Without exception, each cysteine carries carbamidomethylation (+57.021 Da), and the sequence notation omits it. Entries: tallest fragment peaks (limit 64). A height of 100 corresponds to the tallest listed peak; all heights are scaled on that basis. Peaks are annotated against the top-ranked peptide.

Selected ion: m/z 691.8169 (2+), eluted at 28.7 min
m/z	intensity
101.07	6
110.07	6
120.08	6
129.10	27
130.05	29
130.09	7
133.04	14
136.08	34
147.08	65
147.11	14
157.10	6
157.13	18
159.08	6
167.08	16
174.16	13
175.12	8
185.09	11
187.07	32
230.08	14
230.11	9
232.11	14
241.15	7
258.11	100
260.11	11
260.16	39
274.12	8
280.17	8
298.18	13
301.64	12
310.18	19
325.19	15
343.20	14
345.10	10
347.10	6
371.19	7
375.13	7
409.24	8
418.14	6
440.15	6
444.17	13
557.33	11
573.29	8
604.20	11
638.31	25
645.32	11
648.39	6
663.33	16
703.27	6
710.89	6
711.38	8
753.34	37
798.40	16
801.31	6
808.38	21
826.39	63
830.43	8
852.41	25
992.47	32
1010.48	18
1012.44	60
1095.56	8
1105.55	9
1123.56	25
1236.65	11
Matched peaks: 129.10: y1-H2O | 130.09: y1-NH3 | 133.04: Imm-C(cam) | 136.08: Imm-Y | 147.11: y1 | 159.08: a2 | 187.07: b2 | 230.11: a3 | 258.11: b3 | 310.18: y2 | 343.20: a4 | 345.10: internal-DGGD | 371.19: b4 | 375.13: internal-CVD | 409.24: y3 | 638.31: y6 | 753.34: y7 | 852.41: y8 | 1012.44: y9
Assignment: ADAICVDGGDVYK
Estimated probability: 0.99
Runners-up: none
Modified residues: only the fixed ones
Theoretical neutral mass: 1381.6184 Da
Error: +0.6 ppm
Intensity explained: 41%
Cleavages seen: 9 of 12
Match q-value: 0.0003
Observed mass: 1381.619 Da

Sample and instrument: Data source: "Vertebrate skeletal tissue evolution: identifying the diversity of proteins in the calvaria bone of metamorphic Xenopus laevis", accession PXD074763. The sample comes from Xenopus laevis. Digest: trypsin. Spectra were recorded on Q Exactive HF-X using HCD fragmentation.